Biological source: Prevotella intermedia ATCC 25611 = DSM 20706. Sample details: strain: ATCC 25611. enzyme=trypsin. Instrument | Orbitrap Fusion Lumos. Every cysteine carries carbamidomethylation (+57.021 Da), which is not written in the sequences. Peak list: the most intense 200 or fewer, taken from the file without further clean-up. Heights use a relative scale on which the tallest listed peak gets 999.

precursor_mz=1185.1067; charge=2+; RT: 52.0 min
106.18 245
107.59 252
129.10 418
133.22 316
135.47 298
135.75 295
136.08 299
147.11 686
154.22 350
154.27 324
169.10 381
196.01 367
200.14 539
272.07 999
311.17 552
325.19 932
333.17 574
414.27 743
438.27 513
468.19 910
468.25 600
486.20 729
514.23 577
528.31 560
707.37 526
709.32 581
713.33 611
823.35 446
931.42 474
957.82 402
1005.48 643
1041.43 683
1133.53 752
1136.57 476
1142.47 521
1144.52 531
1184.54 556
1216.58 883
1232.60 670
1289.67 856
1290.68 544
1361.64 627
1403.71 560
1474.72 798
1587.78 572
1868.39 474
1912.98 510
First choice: GASLEPINLLEVQEEDTVVGEK (prob. 90%)
Modifications: none
Error: -0.9 ppm
Share of listed intensity explained: 27%
Backbone bonds with an ion: 7 of 21
Observed mass: 2368.199 Da
Order taken from the database: G1-L9, E14-V19, G20-E21
Matched peaks:
129.10 → y1-H2O+
147.11 → y1+
311.17 → b4-H2O+
325.19 → int. PIN
333.17 → y3+
438.27 → int. PINL
1005.48 → y9+
1133.53 → y10+
1232.60 → y11+
1361.64 → y12+
1474.72 → y13+